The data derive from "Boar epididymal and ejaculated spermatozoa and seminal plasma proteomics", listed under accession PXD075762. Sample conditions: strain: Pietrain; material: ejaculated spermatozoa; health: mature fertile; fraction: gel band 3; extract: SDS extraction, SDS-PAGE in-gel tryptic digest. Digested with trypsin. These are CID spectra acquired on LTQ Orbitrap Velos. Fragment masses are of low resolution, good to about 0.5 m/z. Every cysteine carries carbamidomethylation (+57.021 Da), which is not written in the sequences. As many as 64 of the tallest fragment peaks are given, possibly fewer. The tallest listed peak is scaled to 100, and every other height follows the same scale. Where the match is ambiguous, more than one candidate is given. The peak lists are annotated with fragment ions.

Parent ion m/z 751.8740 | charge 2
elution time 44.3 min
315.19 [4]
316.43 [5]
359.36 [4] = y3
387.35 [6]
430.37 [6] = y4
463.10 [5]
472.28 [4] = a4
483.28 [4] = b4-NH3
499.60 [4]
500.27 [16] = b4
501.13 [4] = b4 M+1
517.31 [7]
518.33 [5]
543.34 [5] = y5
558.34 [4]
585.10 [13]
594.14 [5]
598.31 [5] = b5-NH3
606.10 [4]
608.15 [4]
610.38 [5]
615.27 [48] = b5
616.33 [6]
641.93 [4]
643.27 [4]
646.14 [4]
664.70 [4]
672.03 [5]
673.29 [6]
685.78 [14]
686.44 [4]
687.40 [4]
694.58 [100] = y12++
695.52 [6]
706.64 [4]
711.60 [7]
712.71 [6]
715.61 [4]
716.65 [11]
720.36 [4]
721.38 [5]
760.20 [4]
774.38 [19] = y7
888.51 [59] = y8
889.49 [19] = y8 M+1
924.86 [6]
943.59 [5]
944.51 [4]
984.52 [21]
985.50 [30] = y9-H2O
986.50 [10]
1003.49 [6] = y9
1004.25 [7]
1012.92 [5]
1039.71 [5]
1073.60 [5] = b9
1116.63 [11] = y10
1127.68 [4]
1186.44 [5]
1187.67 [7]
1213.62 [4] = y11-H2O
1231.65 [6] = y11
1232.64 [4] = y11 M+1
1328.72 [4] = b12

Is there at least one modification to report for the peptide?
No, there is none to report.

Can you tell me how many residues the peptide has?
13 residues long.

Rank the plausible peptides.
DRDIDNCALALAR, firm

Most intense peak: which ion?
m/z 694.58 is y12++: the last 12 residues (RDIDNCALALAR), charge 2+.

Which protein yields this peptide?
Coiled-coil domain-containing protein 39 (CCDC39, A0A8D1PDR4), residues 238 to 250 (shared; other genes: 2).

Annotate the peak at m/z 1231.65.
Identity of m/z 1231.65: y11 - the last 11 residues (DIDNCALALAR), charge 1+.